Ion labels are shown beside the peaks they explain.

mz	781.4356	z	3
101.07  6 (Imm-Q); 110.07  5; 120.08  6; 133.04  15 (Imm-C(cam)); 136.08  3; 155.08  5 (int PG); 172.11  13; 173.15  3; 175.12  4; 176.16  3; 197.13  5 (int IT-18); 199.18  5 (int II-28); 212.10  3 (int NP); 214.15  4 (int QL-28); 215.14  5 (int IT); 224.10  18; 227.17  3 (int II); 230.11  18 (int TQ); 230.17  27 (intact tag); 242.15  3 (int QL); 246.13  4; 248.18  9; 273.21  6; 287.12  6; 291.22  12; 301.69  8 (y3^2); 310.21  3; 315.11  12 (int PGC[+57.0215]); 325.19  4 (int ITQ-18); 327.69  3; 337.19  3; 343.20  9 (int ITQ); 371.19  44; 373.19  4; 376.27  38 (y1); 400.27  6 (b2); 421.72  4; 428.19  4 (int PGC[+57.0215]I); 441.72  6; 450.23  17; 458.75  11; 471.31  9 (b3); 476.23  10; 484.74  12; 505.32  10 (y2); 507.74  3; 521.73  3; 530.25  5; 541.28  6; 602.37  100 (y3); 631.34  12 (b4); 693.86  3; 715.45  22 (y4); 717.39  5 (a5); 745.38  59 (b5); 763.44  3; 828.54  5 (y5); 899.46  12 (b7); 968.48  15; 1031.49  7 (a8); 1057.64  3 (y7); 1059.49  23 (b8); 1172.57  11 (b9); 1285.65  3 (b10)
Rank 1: [+229.1629]-GLAC[+57.0215]NPGC[+57.0215]IITQLLPEK[+229.1629]
Match confidence: secure
Modifications: a TMT 6/10/11-plex tag on the N-terminus, carbamidomethylation on C4, carbamidomethylation on C8 and a TMT 6/10/11-plex tag on K17 | Calculated monoisotopic mass: 2341.2904 Da | Explained intensity: 65% | Bond coverage: 13 of 16 | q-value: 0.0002 | Protein match: Alpha-galactosidase A (Gla, P51569) | Protein positions: 375-391 | Species: Mus musculus | Neutral mass: 2341.285 Da | Order not fixed by the main ion series: G1-L2, P6-G7, T11-Q12

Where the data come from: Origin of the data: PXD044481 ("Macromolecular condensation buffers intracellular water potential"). Derived from Mus musculus. The sample: material: primary lung fibroblasts; tmt channels: control, hypoosmotic, hyperosmotic, low temperature, high temperature (duplicates) mixed in one run. The proteins underwent trypsin digestion. Peptides were fragmented with HCD and the spectra were recorded on Q Exactive.